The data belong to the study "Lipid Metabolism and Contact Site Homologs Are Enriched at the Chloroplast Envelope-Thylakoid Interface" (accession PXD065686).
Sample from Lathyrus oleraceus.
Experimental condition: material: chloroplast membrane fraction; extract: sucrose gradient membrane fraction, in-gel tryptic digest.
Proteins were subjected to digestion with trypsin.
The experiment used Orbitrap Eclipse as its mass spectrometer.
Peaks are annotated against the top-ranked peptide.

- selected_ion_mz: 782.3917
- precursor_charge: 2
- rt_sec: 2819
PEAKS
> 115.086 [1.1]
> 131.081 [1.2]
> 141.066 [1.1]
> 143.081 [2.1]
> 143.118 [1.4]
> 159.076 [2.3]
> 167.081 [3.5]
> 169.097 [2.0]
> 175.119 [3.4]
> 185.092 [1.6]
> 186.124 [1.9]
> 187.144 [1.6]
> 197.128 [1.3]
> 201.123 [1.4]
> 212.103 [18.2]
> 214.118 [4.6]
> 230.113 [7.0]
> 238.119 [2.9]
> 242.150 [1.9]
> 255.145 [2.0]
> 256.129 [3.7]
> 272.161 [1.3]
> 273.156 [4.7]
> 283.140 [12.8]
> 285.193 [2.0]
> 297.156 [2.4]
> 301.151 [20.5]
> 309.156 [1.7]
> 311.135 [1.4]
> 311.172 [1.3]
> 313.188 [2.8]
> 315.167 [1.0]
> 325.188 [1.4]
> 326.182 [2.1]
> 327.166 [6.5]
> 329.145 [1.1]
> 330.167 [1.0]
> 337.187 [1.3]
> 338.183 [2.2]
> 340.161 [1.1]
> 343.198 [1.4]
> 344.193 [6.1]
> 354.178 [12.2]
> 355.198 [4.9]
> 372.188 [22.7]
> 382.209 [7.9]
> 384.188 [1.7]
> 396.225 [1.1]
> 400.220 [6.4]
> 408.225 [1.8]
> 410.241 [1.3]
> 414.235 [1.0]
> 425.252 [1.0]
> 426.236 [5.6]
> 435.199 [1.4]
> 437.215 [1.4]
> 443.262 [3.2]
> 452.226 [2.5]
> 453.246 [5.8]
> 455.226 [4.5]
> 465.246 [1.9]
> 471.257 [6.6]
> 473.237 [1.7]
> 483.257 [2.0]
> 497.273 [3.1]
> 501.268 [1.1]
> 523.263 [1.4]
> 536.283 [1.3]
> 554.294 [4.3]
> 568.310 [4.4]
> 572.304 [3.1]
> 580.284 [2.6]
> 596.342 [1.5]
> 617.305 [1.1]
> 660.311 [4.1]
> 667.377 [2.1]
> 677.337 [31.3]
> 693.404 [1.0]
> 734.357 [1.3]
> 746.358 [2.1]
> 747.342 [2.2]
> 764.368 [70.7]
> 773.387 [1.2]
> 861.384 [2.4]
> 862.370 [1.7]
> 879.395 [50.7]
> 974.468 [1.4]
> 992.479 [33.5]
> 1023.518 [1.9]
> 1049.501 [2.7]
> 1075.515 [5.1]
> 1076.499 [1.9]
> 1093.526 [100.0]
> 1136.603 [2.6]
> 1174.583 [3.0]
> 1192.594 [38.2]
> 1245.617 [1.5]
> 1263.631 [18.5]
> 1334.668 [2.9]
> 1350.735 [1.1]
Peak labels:
mz,ion
175.119,y(1)
338.183,y(2)
452.226,y(3)
523.263,y(4)
580.284,y(5)
677.337,y(6)
764.368,y(7)
879.395,y(8)
992.479,y(9)
1093.526,y(10)
1192.594,y(11)
1263.631,y(12)
1334.668,y(13)
159.076,b(2)
230.113,b(3)
301.151,b(4)
372.188,b(5)
471.257,b(6)
572.304,b(7)
435.199,y(3)-NH3
660.311,y(6)-NH3
746.358,y(7)-H2O
747.342,y(7)-NH3
861.384,y(8)-H2O
862.370,y(8)-NH3
974.468,y(9)-H2O
1075.515,y(10)-H2O
1076.499,y(10)-NH3
1174.583,y(11)-H2O
1245.617,y(12)-H2O
141.066,b(2)-H2O
212.103,b(3)-H2O
283.140,b(4)-H2O
354.178,b(5)-H2O
453.246,b(6)-H2O
554.294,b(7)-H2O
667.377,b(8)-H2O
1023.518,b(12)-H2O
131.081,a(2)
273.156,a(4)
344.193,a(5)
443.262,a(6)
773.387,parent-H2O²⁺
115.086,int AA-CO
143.081,int AA
167.081,int SP-H2O
185.092,int SP
201.123,int VT
242.150,int AAV
272.161,int AVT
313.188,int AAAV
330.167,int TLD
340.161,int PGAN
343.198,int AAVT
Ranking:
1. ASAAAVTLDSPGANYR (99%)
PTMs: none | Formula: C66H106N20O24 | Theoretical neutral mass: 1562.7689 Da | Bond coverage: 14 of 15 | Protein's organism: Pisum sativum | Measured neutral mass: 1562.769 Da | Order not fixed by the main ion series: A1-S2
Another precursor seems to contribute: NVTILDQSPHQLAK, 2+, precursor 782.43. Ions: b(2) 214.118, b(3) 315.167, y(6) 693.404, y(10) 1136.603, y(12) 1350.735